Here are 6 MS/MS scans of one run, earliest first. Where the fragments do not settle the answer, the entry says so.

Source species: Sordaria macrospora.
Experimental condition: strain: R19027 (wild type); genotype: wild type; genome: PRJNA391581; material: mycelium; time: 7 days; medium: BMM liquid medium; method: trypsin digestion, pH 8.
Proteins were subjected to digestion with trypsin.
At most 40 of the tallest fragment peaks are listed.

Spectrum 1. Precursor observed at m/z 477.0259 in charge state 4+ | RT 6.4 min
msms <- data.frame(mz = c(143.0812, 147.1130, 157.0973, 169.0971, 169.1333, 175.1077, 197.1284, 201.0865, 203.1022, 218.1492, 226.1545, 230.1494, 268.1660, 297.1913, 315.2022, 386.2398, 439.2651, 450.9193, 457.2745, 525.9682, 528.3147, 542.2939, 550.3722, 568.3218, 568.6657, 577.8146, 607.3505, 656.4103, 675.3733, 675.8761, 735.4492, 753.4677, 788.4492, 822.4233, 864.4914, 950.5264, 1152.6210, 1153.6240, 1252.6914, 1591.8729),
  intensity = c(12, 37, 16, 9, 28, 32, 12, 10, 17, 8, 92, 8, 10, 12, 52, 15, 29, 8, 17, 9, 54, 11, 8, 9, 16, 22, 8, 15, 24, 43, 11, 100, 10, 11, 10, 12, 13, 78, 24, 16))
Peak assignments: 147.11: y1 +K; 218.15: y2 +A; 315.20: y3 +P; 386.24: y4 +A; 457.27: y5 +A; 528.31: y6 +A; 656.41: y7 +K; 753.47: y8 +P; 1153.62: y12; 1252.69: y13 +V; 675.37: y14++ +P; 203.10: b2 +TT; 1152.62: b11; 297.19: y3-H2O; 864.49: y9-H2O; 157.10: b3-H2O++; 735.45: b7-NH3; 439.27: b9-NH3++; 175.11: a2; 143.08: internal-AA; 169.10: internal-AP; 169.13: internal-PV-CO; 197.13: internal-PV; 201.09: internal-AE; 226.15: internal-KP; 230.15: internal-TK; 268.17: internal-PVA
Top candidate: TTKPKPVAAEEPKAAAPAK (near certain)

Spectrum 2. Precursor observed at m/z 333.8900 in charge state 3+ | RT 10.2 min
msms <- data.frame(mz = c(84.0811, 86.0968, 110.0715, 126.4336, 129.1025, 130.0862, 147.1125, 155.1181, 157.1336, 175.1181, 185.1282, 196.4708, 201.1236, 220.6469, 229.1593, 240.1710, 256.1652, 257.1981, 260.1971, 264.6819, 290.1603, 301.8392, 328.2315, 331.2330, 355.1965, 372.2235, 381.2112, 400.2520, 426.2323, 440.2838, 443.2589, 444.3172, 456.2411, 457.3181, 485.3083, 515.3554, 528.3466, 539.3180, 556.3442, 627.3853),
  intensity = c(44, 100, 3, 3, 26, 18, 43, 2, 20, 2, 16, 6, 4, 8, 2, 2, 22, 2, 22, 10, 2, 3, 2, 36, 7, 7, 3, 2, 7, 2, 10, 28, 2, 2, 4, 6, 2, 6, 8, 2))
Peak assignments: 147.11: y1 +K; 260.20: y2 +I; 331.23: y3 +A; 444.32: y4 +L; 515.36: y5 +A; 257.20: b2 +KK; 129.10: b2++; 372.22: b3 +D; 485.31: b4 +I; 556.34: b5 +A; 130.09: y1-NH3; 240.17: b2-NH3; 355.20: b3-NH3; 539.32: b5-NH3; 528.35: a5; 157.13: internal-IA-CO; 185.13: internal-IA; 256.17: internal-ALA; 84.08: imm(K-NH3); 86.10: imm(L/I)
Top candidate: KKDIALAIK (near certain)

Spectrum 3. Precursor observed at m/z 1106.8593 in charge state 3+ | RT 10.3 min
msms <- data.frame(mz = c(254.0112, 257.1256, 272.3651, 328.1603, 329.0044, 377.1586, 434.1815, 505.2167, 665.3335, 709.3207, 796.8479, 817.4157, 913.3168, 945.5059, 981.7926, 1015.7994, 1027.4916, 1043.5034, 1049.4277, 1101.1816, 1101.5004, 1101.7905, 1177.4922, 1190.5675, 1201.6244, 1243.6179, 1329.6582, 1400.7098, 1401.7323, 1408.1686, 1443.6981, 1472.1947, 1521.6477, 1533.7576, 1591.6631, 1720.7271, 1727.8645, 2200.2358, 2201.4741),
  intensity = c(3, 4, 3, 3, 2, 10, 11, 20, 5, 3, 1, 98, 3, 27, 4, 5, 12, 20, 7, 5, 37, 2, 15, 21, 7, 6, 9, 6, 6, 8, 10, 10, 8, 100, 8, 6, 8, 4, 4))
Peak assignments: 817.42: y8; 945.51: y9 +K; 1201.62: y11 +QQ; 1329.66: y12 +Q; 665.33: y12++; 1400.71: y13 +A; 1727.86: y16 +QAQ; 377.16: b3 +[Gln->pyro-Glu]-QQH; 434.18: b4 +G; 505.22: b5 +A; 1049.43: b11; 1177.49: b12 +Q; 1591.66: b16; 1190.57: y22-H2O++; 1101.18: prec-NH3+++; 257.13: internal-QQ; 328.16: internal-QQA
Top candidate: [Gln->pyro-Glu]-QQHGAGGTNSQQSQQAQAQAQQQKPTANTSAR (very likely)

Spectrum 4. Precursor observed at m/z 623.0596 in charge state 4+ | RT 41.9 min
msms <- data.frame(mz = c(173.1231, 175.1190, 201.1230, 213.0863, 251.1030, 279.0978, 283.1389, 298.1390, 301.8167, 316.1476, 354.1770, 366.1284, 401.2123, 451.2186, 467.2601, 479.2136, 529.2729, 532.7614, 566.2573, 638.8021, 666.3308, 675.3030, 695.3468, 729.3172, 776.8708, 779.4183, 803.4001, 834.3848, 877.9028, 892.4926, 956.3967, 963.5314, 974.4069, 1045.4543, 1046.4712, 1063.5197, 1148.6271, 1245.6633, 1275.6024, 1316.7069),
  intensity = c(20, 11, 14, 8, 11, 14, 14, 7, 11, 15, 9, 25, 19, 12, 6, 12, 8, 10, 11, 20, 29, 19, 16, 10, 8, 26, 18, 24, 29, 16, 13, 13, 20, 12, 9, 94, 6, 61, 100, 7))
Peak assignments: 175.12: y1 +R; 401.21: y3 +PE; 529.27: y4 +Q; 666.33: y5 +H; 779.42: y6 +I; 892.49: y7 +L; 963.53: y8 +A; 1148.63: y10 +GQ; 1245.66: y11 +P; 1316.71: y12 +A; 566.26: b5; 729.32: b6 +Y; 974.41: b9 +STG; 1045.45: b10 +A; 956.40: b9-H2O; 283.14: internal-PGQ; 354.18: internal-QAPG; 467.26: internal-PGQAL
Top candidate: DALHEYSTGAQAPGQALIHQPER (near certain)

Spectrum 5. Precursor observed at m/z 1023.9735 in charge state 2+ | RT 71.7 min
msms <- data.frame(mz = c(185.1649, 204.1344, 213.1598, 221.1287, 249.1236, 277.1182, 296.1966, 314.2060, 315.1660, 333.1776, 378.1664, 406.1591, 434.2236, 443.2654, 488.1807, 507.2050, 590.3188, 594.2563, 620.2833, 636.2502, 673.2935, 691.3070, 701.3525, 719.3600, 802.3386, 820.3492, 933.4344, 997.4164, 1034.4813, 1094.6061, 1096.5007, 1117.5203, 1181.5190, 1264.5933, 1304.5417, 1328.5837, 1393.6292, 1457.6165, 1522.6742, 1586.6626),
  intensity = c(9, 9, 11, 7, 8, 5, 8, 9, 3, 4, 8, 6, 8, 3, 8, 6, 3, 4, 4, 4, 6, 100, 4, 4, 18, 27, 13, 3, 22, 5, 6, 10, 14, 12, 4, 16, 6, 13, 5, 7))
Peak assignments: 204.13: y2 +GK; 333.18: y3 +E; 434.22: y4 +T; 594.26: y5 +C[Carbamidomethyl]; 691.31: y6 +P; 820.35: y7 +E; 933.43: y8 +I; 1034.48: y9 +T; 1181.52: y10 +M[Oxidation]; 1328.58: y11 +F; 1457.62: y12 +E; 1586.66: y13 +E; 213.16: b2 +VL; 314.21: b3 +T; 590.32: b5 +FE; 719.36: b6 +E; 315.17: y3-H2O; 673.29: y6-H2O; 802.34: y7-H2O; 1117.52: y10-CH4SO; 1264.59: y11-CH4SO; 1393.63: y12-CH4SO; 1522.67: y13-CH4SO; 296.20: b3-H2O; 443.27: b4-H2O; 701.35: b6-H2O; 1096.50: b9-H2O; 185.16: a2; 221.13: internal-TF-CO; 249.12: internal-TF; 277.12: internal-FE; 378.17: internal-TFE; 406.16: internal-FEE; 488.18: internal-EPC[Carbamidomethyl]T; 507.21: internal-TFEE
Top candidate: VLTFEEFM[Oxidation]TIEPC[Carbamidomethyl]TEGK (near certain)

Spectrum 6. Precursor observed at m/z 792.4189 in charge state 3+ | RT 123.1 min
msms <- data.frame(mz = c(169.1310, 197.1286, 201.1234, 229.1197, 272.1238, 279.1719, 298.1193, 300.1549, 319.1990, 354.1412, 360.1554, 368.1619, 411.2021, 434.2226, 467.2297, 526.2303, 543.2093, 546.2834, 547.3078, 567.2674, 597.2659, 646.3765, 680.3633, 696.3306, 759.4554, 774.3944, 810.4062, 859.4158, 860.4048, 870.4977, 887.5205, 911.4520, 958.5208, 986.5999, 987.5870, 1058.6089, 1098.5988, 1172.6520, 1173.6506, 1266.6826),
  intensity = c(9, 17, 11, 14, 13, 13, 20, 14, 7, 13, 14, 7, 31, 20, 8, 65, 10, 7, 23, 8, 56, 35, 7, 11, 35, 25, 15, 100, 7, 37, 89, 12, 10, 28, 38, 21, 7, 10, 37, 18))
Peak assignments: 546.28: y6; 859.42: y9 +PSE; 272.12: b3 +DGV; 774.39: b7; 958.52: b9 +IA; 1098.60: b11-H2O
Top candidate: DGVFELLIASAVTSIPSEGGDIGK (toss-up)